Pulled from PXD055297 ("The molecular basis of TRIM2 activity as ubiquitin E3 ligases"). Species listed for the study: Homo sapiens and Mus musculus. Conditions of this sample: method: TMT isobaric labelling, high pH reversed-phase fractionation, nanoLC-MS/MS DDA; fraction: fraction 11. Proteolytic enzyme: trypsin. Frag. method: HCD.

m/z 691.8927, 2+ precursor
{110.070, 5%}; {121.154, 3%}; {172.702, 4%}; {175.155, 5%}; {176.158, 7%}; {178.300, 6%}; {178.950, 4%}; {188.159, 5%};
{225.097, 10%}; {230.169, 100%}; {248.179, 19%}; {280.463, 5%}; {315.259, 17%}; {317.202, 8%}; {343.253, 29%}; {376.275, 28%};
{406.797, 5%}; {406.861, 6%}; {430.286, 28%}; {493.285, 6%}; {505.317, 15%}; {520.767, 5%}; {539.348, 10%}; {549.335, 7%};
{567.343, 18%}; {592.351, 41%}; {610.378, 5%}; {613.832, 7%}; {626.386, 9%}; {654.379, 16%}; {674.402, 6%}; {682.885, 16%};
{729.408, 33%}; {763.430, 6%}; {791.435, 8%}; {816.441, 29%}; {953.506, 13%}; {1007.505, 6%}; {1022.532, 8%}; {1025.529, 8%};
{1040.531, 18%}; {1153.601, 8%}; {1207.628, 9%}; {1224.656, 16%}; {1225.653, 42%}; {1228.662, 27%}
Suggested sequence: (+229.16)-LSHSHSEK(+229.16)
Estimated confidence: high
Formula: C54[13C]8H101N15[15N]2O18 | Intensity explained: 68% | Bond coverage: 7 of 7 | Cleavage: one end was not made by the enzyme
Assignments: 230.17 -> cleaved tag, 592.35 -> y3, 729.41 -> y4, 816.44 -> y5, 343.25 -> b1, 376.28 -> y1, 430.29 -> b2, 1040.53 -> y7, 567.34 -> b3, 315.26 -> a1, 682.89 -> precursor-H2O++, 654.38 -> b4, 505.32 -> y2, 953.51 -> y6, 225.10 -> internal SH, 539.35 -> a3, 626.39 -> a4, 791.44 -> b5, 1022.53 -> y7-H2O, 549.34 -> b3-H2O, 1007.51 -> b7, 520.77 -> y7++, 110.07 -> imm(H)